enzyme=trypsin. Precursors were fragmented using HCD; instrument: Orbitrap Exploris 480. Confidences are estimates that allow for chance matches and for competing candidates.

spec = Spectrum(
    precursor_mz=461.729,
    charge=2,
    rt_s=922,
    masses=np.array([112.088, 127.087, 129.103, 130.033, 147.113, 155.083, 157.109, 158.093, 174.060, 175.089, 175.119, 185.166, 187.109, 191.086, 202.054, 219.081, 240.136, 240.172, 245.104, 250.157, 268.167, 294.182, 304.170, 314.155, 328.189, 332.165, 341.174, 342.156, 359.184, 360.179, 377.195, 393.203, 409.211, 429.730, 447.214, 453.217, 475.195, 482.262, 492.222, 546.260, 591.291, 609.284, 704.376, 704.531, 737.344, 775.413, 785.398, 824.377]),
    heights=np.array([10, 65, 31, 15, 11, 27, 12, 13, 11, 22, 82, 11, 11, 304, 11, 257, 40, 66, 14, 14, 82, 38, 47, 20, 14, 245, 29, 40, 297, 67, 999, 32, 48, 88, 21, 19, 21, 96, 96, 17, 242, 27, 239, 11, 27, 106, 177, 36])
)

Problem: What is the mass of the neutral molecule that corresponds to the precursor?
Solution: 921.443 Da, the result of (m/z minus 1.00728) times 2.

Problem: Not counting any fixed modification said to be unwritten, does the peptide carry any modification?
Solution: Yes, the peptide bears oxidation on M1 and oxidation on W6.

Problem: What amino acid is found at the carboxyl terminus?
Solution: Arginine (R).

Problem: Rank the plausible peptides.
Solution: M[Oxidation]AIVDW[Oxidation]R
ID confidence: 0.90

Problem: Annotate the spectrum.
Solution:
* 112.088 = imm(R-NH3)
* 155.083 = b2-CH4SO
* 157.109 = y1-H2O
* 158.093 = y1-NH3
* 175.119 = y1
* 191.086 = a2
* 219.081 = b2
* 268.167 = b3-CH4SO
* 304.170 = a3
* 314.155 = b3-H2O
* 328.189 = internal IVD
* 332.165 = b3
* 359.184 = y2-H2O
* 377.195 = y2
* 429.730 = parent-CH4SO++
* 453.217 = parent-NH3++
* 475.195 = y3-NH3
* 482.262 = b5-CH4SO
* 492.222 = y3
* 546.260 = b5
* 591.291 = y4
* 704.376 = y5
* 775.413 = y6

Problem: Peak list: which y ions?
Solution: y1, y2, y3, y4, y5 and y6.

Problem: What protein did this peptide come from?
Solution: Alcohol dehydrogenase (SAMN02745218_01084, A0A1M4XG87, Desulfofundulus australicus), residues 165 to 171 (not unique: other genes encoding it, 2).

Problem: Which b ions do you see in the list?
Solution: b2, b3 and b5.